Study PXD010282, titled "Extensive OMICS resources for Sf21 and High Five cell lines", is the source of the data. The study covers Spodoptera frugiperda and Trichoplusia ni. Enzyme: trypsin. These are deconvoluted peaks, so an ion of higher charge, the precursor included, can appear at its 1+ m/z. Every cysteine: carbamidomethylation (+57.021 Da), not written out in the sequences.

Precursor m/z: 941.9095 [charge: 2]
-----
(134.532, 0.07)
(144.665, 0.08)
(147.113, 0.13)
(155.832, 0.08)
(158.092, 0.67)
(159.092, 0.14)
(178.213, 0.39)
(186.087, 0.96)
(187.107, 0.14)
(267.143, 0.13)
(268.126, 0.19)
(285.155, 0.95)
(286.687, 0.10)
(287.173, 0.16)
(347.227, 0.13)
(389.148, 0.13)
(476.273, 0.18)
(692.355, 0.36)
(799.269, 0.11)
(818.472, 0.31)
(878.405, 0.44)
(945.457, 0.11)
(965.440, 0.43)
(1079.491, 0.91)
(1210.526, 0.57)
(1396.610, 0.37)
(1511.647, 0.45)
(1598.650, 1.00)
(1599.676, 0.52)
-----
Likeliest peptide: NAVSDWMNSGESEETVK - 0.99
Formula: C77H119N21O32S
Explained intensity: 81%
Cleavages seen: 12 of 16
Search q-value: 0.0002
Source protein: 28S ribosomal protein S35, mitochondrial (LOC113508990, A0A7E5X5V2)
Taxon: Trichoplusia ni
Precursor neutral mass: 1881.804 Da
Marked peaks: 1598.65 -> y14; 186.09 -> b2; 285.16 -> b3; 1079.49 -> y10; 158.09 -> a2; 1210.53 -> y11; 1511.65 -> y13; 878.41 -> y8; 965.44 -> y9; 1396.61 -> y12; 692.36 -> y6; 268.13 -> b3-NH3; 476.27 -> y4; 159.09 -> immonium W; 187.11 -> internal-VS; 147.11 -> y1; 347.23 -> y3; 267.14 -> b3-H2O; 389.15 -> internal-SDW